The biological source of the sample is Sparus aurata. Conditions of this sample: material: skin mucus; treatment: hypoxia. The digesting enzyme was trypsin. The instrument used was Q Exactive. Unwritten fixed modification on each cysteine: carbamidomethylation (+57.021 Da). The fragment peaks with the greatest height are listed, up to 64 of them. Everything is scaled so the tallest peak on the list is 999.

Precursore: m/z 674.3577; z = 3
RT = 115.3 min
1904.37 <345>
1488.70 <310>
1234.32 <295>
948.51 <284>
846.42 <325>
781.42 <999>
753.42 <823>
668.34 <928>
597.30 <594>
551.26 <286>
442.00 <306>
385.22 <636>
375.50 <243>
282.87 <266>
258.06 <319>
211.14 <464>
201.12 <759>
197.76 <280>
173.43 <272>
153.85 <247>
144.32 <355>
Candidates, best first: {"RLDPDAIPSPIQVIEDDK": 0.45, "RIDPDAIPSPIQVIEDDK": 0.45}
Leucine and isoleucine cannot be told apart here.
Ion assignments, assuming the first: 846.42 is y7 | 385.22 is b3 | 597.30 is b5 | 668.34 is b6 | 781.42 is b7 | 753.42 is a7